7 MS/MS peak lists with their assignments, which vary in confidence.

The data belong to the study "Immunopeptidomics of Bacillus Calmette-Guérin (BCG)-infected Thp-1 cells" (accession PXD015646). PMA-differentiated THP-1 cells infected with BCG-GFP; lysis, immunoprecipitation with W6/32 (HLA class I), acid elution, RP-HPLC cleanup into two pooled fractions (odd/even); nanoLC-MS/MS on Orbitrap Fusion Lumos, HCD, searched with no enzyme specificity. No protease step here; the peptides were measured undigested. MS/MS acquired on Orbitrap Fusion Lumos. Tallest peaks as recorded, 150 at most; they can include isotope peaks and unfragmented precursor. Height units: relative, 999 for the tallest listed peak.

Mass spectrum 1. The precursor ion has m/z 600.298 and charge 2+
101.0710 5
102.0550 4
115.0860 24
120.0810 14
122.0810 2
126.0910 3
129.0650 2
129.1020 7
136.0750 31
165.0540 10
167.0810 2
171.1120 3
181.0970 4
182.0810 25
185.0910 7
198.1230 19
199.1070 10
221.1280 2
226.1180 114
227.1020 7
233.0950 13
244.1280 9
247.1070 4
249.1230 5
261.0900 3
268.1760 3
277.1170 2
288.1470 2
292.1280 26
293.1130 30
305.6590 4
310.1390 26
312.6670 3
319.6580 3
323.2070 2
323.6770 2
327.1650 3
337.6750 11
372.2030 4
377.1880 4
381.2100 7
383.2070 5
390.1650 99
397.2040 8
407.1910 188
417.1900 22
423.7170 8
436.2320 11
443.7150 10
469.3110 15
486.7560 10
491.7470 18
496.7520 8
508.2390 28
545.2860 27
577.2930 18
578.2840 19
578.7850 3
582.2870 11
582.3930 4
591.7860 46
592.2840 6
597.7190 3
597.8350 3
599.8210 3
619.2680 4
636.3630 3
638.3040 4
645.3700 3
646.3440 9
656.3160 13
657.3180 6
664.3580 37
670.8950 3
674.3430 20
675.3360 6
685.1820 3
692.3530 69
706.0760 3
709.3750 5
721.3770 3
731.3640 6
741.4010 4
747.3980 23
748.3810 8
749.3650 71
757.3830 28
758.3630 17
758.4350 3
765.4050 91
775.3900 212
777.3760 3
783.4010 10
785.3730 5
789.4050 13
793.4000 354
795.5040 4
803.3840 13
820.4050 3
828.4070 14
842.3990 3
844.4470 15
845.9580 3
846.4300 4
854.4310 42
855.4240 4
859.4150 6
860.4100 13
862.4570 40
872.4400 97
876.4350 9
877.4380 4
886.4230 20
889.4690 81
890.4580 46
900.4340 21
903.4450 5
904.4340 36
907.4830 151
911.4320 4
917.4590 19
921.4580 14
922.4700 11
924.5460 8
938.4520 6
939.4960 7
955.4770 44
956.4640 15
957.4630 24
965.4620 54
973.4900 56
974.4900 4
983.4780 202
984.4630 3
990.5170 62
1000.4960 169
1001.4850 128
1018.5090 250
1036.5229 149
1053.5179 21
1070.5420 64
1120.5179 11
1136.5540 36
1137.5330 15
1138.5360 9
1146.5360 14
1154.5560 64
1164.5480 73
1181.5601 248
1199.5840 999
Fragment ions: 182.0810 y1, 310.1390 y2, 407.1910 y3, 508.2390 y4, 783.4010 y6, 939.4960 y7, 1070.5420 y8, 261.0900 b2, 417.1900 b3, 545.2860 b4, 692.3530 b5, 793.4000 b6, 397.2040 b6(2+), 890.4580 b7, 1018.5090 b8, 292.1280 y2-18, 293.1130 y2-17, 390.1650 y3-17, 1053.5179 y8-17, 674.3430 b5-18, 337.6750 b5-18(2+), 775.3900 b6-18, 872.4400 b7-18, 1000.4960 b8-18, 1001.4850 b8-17, 102.0550 a1, 233.0950 a2, 664.3580 a5, 765.4050 a6, 862.4570 a7, 990.5170 a8, 591.7860 precursor-17(2+), 1199.5840 precursor, 171.1120 internal TP-28, 181.0970 internal TP-18, 198.1230 internal PQ-28, 199.1070 internal TP, 221.1280 internal FT-28, 226.1180 internal PQ, 249.1230 internal FT, 288.1470 internal MR, 327.1650 internal TPQ, 101.0710 imm. Q, 120.0810 imm. F, 136.0750 imm. Y, 592.2840 precursor-17(2+) iso1
Possible sequences:
1. EMRKFTPQY (99%)
Formula: C54H82N14O15S
Cleavages seen: 8 of 8

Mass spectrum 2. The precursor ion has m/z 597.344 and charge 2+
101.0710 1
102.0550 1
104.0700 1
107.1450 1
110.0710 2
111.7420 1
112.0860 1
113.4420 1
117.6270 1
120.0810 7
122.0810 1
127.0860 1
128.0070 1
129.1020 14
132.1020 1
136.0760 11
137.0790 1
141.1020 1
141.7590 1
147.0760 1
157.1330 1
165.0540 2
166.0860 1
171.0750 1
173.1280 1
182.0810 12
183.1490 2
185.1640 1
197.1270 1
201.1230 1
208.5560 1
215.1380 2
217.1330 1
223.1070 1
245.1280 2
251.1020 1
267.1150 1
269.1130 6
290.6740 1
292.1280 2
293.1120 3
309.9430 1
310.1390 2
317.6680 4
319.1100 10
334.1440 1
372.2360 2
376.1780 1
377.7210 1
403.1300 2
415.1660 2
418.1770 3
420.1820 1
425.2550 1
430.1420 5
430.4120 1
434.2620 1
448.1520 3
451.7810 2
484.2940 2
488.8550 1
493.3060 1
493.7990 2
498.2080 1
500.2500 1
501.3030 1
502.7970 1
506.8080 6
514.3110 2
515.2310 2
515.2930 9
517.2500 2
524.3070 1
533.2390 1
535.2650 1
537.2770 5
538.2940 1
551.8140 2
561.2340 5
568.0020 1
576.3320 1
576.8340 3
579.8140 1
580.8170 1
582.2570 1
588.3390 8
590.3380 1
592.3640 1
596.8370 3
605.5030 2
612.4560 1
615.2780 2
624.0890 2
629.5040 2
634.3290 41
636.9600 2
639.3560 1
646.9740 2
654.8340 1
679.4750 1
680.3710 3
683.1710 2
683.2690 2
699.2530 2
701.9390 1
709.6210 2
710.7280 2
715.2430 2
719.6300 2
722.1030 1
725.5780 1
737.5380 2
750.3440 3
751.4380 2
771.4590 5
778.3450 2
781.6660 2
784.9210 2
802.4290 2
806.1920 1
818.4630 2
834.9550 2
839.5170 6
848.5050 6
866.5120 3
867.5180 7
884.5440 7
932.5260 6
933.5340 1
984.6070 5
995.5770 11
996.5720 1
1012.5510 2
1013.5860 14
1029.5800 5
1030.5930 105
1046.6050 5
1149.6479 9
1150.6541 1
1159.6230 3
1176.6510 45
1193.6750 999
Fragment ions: 182.0810 y1, 310.1390 y2, 680.3710 y5, 1046.6050 y8, 245.1280 b2, 514.3110 b4, 771.4590 b6, 884.5440 b7, 506.8080 b8(2+), 292.1280 y2-18, 293.1120 y2-17, 818.4630 y6-18, 932.5260 y7-17, 1029.5800 y8-17, 515.2930 y8-17(2+), 377.7210 b6-17(2+), 867.5180 b7-17, 434.2620 b7-17(2+), 995.5770 b8-17, 217.1330 a2, 588.3390 precursor-18(2+), 1193.6750 precursor, 101.0710 imm. Q, 112.0860 imm. R-17, 120.0810 imm. F, 136.0760 imm. Y, 137.0790 imm. Y iso1, 933.5340 y7-17 iso1, 996.5720 b8-17 iso1
Possible sequences:
1. FPIRRTLQY (60%)

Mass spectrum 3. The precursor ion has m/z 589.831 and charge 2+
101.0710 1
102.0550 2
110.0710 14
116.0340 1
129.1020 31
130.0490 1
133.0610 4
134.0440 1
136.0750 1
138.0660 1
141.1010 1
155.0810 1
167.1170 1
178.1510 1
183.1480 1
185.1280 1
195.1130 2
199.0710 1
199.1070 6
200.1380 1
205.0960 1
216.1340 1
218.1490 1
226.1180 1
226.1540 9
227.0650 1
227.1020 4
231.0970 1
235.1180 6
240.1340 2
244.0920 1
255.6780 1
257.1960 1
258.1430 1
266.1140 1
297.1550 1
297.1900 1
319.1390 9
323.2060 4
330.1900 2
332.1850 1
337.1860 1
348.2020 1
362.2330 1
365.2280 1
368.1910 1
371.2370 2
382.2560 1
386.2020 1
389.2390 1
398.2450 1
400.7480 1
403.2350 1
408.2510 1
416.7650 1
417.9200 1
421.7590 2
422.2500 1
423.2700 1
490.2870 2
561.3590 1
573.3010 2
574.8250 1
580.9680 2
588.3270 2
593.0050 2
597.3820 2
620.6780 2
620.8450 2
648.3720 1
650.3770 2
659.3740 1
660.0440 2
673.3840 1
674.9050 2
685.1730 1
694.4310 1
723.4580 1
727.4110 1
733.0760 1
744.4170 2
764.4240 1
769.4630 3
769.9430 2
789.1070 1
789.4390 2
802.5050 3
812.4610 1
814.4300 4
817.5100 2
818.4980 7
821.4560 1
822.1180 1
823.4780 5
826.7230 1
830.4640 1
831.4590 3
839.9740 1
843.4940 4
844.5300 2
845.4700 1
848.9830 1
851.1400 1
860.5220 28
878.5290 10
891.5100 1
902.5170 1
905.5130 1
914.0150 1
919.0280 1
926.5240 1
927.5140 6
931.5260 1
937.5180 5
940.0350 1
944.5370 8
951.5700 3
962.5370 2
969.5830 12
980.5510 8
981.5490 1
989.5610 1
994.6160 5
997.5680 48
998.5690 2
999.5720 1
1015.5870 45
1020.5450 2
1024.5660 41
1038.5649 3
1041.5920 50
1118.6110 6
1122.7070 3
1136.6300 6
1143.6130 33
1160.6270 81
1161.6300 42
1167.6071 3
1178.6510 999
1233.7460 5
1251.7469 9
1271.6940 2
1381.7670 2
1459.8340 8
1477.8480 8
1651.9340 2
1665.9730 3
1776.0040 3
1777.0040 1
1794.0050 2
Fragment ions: 319.1390 y2, 744.4170 y5, 831.4590 y6, 944.5370 y7, 1041.5920 y8, 235.1180 b2, 348.2020 b3, 860.5220 b7, 997.5680 b8, 727.4110 y5-17, 814.4300 y6-17, 926.5240 y7-18, 927.5140 y7-17, 1024.5660 y8-17, 330.1900 b3-18, 843.4940 b7-17, 421.7590 b7-18(2+), 422.2500 b7-17(2+), 980.5510 b8-17, 490.2870 b8-18(2+), 969.5830 a8, 1178.6510 precursor, 110.0710 imm. H, 136.0750 imm. Y, 981.5490 b8-17 iso1, 998.5690 b8 iso1, 999.5720 b8 iso2
Possible sequences:
1. HPISRLRHY (90%)
Formula: C53H83N19O12
Cleavages seen: 6 of 8

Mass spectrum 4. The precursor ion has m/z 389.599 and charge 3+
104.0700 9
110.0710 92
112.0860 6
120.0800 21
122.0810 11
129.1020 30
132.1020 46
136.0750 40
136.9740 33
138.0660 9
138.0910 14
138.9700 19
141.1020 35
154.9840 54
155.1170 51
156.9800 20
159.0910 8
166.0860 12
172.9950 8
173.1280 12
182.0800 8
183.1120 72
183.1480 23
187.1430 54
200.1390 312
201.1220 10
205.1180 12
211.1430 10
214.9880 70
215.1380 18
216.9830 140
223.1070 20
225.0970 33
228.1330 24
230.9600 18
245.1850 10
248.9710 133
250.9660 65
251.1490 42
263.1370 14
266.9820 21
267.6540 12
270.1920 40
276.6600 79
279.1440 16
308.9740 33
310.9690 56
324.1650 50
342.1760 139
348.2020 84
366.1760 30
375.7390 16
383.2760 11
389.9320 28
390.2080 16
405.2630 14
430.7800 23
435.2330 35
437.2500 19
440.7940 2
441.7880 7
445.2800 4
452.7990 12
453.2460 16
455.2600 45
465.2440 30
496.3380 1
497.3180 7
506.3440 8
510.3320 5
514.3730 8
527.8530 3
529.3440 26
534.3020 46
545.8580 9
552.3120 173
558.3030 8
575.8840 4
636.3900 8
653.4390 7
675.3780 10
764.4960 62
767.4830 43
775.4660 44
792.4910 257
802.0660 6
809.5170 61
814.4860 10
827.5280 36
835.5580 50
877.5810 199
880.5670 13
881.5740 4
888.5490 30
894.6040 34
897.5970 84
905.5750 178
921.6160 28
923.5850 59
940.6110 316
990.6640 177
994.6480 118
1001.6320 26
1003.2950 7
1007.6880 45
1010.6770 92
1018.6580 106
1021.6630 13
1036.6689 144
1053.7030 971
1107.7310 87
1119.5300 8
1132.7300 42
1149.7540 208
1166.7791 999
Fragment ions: nothing assigned
Possible sequences: none found

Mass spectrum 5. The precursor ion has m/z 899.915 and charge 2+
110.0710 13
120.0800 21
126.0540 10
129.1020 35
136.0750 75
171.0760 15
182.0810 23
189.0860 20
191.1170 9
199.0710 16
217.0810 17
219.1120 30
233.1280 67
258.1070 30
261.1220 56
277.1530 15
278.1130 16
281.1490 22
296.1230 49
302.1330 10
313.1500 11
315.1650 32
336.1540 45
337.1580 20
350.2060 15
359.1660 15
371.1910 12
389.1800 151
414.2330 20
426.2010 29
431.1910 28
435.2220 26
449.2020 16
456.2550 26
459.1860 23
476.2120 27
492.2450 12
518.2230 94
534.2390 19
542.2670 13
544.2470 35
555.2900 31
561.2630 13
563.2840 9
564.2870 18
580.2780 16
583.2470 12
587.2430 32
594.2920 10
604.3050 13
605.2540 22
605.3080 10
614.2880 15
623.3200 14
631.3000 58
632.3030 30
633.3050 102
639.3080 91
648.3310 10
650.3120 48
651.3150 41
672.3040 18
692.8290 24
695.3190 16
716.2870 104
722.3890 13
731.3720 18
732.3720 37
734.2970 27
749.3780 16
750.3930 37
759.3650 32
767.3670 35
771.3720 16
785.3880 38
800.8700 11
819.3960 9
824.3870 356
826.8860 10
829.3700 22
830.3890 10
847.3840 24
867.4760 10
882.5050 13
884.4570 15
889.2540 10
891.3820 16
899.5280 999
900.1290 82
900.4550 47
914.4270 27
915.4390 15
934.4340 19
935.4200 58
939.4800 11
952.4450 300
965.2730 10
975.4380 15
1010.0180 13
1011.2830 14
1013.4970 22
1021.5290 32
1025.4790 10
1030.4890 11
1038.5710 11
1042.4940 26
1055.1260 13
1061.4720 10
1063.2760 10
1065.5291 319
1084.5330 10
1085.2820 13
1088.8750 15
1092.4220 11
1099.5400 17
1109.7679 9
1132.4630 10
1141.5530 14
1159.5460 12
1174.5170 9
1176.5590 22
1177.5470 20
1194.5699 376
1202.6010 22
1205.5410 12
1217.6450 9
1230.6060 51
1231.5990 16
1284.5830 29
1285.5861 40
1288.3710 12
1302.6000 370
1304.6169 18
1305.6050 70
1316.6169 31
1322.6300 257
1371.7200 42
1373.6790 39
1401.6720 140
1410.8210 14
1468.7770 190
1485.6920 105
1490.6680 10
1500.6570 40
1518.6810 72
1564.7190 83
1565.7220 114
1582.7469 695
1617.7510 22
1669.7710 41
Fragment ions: 182.0810 y1, 281.1490 y2, 639.3080 y5, 767.3670 y6, 824.3870 y7, 952.4450 y8, 1065.5291 y9, 1194.5699 y10, 1322.6300 y11, 1485.6920 y12, 1582.7469 y13, 1669.7710 y14, 217.0810 b2, 605.2540 b5, 734.2970 b6, 847.3840 b7, 975.4380 b8, 1316.6169 b11, 1518.6810 b13, 1617.7510 b14, 934.4340 y8-18, 935.4200 y8-17, 1176.5590 y10-18, 1177.5470 y10-17, 1304.6169 y11-18, 1305.6050 y11-17, 1565.7220 y13-17, 826.8860 y14-17(2+), 199.0710 b2-18, 296.1230 b3-18, 459.1860 b4-18, 587.2430 b5-18, 716.2870 b6-18, 829.3700 b7-18, 1500.6570 b13-18, 800.8700 b14-17(2+), 189.0860 a2, 233.1280 internal PY-28, 258.1070 internal QE, 261.1220 internal PY, 302.1330 internal SDV, 359.1660 internal RSD, 371.1910 internal QEL, 389.1800 internal PYQ, 476.2120 internal SPYQ, 518.2230 internal PYQE, 759.3650 internal PYQELQ, 136.0750 imm. Y
Possible sequences:
1. ESPYQELQGQRSDVY (99%)
Formula: C77H115N21O29
Cleavages seen: 13 of 14

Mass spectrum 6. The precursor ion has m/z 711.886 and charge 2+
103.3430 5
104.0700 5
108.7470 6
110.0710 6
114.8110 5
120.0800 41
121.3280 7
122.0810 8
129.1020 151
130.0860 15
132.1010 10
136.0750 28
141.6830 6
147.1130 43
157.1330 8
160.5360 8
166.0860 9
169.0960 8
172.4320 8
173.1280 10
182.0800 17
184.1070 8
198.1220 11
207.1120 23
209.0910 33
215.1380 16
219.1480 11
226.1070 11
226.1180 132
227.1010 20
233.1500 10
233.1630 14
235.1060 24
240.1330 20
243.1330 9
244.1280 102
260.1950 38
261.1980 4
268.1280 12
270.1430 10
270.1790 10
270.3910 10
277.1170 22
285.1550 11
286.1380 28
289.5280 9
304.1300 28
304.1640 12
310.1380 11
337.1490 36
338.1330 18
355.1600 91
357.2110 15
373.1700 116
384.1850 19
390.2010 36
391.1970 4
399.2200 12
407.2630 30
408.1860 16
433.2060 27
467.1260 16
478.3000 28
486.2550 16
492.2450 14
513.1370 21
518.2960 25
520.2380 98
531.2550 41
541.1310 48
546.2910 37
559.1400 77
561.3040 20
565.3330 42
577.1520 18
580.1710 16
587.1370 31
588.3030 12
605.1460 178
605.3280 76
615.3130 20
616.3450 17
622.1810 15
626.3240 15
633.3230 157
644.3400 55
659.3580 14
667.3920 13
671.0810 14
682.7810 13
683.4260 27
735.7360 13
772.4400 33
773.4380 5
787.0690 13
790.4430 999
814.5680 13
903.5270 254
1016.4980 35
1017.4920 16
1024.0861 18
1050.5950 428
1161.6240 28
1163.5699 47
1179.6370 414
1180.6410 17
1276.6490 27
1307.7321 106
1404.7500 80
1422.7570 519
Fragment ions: 147.1130 y1, 260.1950 y2, 407.2630 y3, 478.3000 y4, 565.3330 y5, 790.4430 y7, 903.5270 y8, 1050.5950 y9, 1179.6370 y10, 1307.7321 y11, 244.1280 b2, 373.1700 b3, 520.2380 b4, 633.3230 b5, 1016.4980 b9, 1163.5699 b10, 1276.6490 b11, 129.1020 y1-18, 130.0860 y1-17, 772.4400 y7-18, 1161.6240 y10-18, 226.1180 b2-18, 227.1010 b2-17, 355.1600 b3-18, 615.3130 b5-18, 492.2450 a4, 605.3280 a5, 1422.7570 precursor, 277.1170 internal EF, 384.1850 internal PQSA, 390.2010 internal EFL, 518.2960 internal KEFL, 531.2550 internal PQSAF, 644.3400 internal PQSAFL, 120.0800 imm. F, 261.1980 y2 iso1, 773.4380 y7-18 iso1, 1180.6410 y10 iso1
Possible sequences:
1. DKEFLPQSAFLK (99%)
Formula: C67H103N15O19
Cleavages seen: 10 of 11

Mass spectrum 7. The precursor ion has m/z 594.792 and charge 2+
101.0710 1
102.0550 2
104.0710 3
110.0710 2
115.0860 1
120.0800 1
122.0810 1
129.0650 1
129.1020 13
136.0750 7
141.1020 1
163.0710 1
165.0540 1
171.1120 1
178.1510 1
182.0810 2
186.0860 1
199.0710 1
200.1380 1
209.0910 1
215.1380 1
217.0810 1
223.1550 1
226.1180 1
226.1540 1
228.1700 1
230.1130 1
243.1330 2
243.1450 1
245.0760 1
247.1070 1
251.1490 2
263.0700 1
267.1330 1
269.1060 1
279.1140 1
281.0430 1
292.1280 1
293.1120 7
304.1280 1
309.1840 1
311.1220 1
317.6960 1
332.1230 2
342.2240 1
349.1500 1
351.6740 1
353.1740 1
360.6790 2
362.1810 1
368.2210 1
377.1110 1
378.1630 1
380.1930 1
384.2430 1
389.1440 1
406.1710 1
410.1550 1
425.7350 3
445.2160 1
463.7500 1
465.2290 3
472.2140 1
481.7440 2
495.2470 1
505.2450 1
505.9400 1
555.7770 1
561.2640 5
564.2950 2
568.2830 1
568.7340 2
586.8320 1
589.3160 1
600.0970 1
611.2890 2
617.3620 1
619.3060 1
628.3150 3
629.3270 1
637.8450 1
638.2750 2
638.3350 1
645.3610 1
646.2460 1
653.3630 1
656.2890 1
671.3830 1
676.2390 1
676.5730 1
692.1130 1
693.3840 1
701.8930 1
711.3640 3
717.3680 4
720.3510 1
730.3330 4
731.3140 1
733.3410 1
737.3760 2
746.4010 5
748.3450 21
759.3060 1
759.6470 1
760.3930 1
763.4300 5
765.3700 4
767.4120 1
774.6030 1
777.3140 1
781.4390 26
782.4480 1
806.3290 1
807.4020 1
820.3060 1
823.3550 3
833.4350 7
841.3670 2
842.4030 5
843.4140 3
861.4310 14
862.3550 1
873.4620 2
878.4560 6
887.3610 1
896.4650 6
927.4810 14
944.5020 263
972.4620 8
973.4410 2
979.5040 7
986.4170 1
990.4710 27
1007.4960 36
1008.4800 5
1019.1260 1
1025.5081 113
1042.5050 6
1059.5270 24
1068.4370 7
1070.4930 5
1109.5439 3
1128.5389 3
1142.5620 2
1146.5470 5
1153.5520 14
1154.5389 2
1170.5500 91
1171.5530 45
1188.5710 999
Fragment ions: 182.0810 y1, 311.1220 y2, 561.2640 y4, 717.3680 y5, 873.4620 y6, 944.5020 y7, 1059.5270 y8, 245.0760 b2, 472.2140 b4, 628.3150 b5, 765.3700 b6, 878.4560 b7, 1007.4960 b8, 293.1120 y2-18, 927.4810 y7-17, 463.7500 y7-18(2+), 1042.5050 y8-17, 611.2890 b5-17, 748.3450 b6-17, 861.4310 b7-17, 990.4710 b8-17, 495.2470 b8-18(2+), 102.0550 a1, 217.0810 a2, 737.3760 a6, 979.5040 a8, 1188.5710 precursor, 362.1810 internal HLE-18, 380.1930 internal HLE, 110.0710 imm. H, 136.0750 imm. Y
Possible sequences:
1. EDARRHLEY (90%)
Formula: C50H77N17O17
Cleavages seen: 8 of 8